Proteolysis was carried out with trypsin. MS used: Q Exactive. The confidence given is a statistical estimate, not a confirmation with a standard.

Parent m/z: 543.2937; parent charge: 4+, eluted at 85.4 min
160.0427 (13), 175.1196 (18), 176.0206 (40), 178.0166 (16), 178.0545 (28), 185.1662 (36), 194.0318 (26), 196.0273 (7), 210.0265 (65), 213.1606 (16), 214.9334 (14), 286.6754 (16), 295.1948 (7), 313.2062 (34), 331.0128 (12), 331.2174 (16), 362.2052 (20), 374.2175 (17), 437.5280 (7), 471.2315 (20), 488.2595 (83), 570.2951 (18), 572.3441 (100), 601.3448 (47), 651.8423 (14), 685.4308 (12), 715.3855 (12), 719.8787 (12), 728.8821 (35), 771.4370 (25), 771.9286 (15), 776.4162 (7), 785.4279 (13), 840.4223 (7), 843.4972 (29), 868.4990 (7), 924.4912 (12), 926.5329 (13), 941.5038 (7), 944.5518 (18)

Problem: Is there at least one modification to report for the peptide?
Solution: No modification to report.

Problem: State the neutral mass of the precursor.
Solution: Neutral mass: 2169.146 Da; formula: (m/z − 1.00728) × 4.

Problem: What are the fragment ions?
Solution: 175.1196 = y_1 | 374.2175 = y_3 | 471.2315 = y_4-17 | 488.2595 = y_4 | 570.2951 = b_10^2 | 601.3448 = y_5 | 651.8423 = b_11^2 | 719.8787 = b_13-18^2 | 728.8821 = b_13^2 | 771.4370 = y_7 | 776.4162 = b_14-18^2 | 785.4279 = b_14^2 | 868.4990 = y_8 | 924.4912 = b_8-17 | 941.5038 = b_8

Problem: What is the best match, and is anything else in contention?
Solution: IAERVEKDPTYPGIINAQR (prob. 0.99)

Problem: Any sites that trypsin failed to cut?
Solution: 2, C-terminal to R4 and K7.